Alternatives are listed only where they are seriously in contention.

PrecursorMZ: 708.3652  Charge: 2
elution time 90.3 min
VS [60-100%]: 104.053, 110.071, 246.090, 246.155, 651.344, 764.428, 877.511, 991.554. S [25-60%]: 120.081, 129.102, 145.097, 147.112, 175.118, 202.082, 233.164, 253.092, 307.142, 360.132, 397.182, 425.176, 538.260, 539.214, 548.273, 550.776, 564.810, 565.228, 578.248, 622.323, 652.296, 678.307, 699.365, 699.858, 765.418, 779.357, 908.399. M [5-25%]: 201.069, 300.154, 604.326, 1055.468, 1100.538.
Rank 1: TADHNLLLYEAR (0.99)
Modified residues: none; Elemental formula: C62H98N18O20; Monoisotopic mass: 1414.7205 Da; Error: -3.3 ppm; Share of listed intensity explained: 53%; Backbone bonds with an ion: 9 of 11; Source protein: Transducin beta-like protein 3 (TBL3, Q12788); Protein's organism: Homo sapiens; Neutral mass: 1414.716 Da
Fragment assignments: 110.071 -> imm(H), 145.097 -> a2, 175.118 -> y1, 246.155 -> y2, 253.092 -> int. DH, 397.182 -> a4, 425.176 -> b4, 538.260 -> y4, 539.214 -> b5, 564.810 -> y9++, 622.323 -> y10++, 651.344 -> y5, 699.365 -> parent-H2O++, 699.858 -> parent-NH3++, 764.428 -> y6, 877.511 -> y7, 991.554 -> y8

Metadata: The sample under study is from Homo sapiens. Recorded for this sample: strain: K562; treatment: none (nuclear proteome); extract: nuclear extract, FASP digest; method: label-free, SAX fractionation; fraction: SAX pH 8. Frag. method: HCD.